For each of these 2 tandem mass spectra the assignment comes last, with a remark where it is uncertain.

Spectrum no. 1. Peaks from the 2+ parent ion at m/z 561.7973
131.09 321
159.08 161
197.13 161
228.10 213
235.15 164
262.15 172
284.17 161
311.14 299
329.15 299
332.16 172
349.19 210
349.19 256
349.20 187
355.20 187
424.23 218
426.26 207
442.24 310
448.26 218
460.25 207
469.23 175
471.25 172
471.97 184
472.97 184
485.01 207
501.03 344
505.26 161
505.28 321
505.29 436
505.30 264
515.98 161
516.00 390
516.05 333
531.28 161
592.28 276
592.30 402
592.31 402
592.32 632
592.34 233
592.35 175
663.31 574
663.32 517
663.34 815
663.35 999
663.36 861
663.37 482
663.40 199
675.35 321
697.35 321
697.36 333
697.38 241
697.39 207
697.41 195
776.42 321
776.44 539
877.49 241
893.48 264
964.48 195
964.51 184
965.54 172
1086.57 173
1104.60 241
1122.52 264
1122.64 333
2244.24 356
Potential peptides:
1. LFPM[+15.9949]SALDGR (0.45)
2. NMTLQRTMK (0.05)
More than one sequence is compatible with the scan.
Labelled peaks, taking the likeliest candidate:
460.25  y4
531.28  y5
505.26  b4
592.28  b5
663.31  b6
776.42  b7
329.15  y3-H2O
442.24  y4-H2O

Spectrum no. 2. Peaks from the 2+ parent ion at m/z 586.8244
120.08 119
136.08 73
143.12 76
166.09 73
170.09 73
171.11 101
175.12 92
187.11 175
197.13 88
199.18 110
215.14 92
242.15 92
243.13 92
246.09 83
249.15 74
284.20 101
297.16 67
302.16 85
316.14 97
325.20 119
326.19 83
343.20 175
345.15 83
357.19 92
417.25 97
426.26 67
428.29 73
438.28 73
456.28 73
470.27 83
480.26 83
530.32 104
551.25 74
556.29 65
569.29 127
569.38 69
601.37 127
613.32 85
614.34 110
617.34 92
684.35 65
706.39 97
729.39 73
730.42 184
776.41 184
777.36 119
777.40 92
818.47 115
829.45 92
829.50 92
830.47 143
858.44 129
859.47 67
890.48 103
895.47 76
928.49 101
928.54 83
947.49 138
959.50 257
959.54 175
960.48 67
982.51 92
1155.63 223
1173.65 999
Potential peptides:
1. LAEELGASQVR (0.90)
Elemental formula: C49H85N15O18
Bond coverage: 6 of 10
Labelled peaks:
175.12  y1
617.34  y6
730.42  y7
859.47  y8
556.29  b5
613.32  b6
684.35  b7

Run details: Organism of origin: Mus musculus. The study asks how a p300 S89A knock-in point mutation, which shifts beta-catenin coactivator usage from p300 to CBP, changes the mouse intestine. Global label-free proteomics of intestinal tissue compared S89A knock-in mice with wild type mice. Methanol whole-cell extracts of mouse intestinal tissue, dried and trypsin-digested, desalted; nanoLC on a 700 mm C18 ULTRON HF-ODS column with a TripleTOF 5600; label-free quantification with 2DICAL and a Mascot search. The digest was prepared with trypsin. Tandem mass spectra were obtained on TripleTOF 5600.